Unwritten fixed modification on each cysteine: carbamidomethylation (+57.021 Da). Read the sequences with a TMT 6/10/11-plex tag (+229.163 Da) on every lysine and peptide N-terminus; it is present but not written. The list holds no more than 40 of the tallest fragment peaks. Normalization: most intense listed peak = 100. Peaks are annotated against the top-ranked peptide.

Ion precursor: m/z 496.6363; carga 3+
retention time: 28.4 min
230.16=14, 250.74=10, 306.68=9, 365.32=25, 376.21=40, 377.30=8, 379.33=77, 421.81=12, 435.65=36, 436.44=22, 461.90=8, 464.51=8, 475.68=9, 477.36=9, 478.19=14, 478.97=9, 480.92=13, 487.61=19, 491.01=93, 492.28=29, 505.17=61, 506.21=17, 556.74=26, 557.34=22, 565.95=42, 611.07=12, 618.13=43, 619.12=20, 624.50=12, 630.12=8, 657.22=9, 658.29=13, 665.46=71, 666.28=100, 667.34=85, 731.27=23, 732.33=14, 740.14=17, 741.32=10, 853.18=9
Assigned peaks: [(379.33, "b4^2+"), (505.17, "y2"), (618.13, "y3"), (376.21, "y1"), (435.65, "b5^2+"), (492.28, "b6^2+"), (556.74, "b7^2+"), (731.27, "y4"), (619.12, "y3 M+1"), (506.21, "y2 M+1"), (421.81, "y5-H2O^2+"), (250.74, "b2^2+"), (377.30, "y1 M+1")]
Candidate: RNQELLEK
Confidence: secure
Other contenders: -
Modified residues: only the fixed ones | Error: -0.2 ppm | Source protein: Janus kinase and microtubule interacting protein 2 (Jakmip2, D3YXK0) | Position in protein: 552-559 | Protein's organism: Mus musculus | Observed mass: 1486.887 Da | Order not fixed by the main ion series: R1-N2, Q3-E4

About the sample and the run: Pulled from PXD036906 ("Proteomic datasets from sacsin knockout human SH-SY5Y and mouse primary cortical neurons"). Sample: Mus musculus. The proteins had been digested by trypsin. Method used for fragmentation: CID. Expect fragment mass errors of up to 0.5 m/z.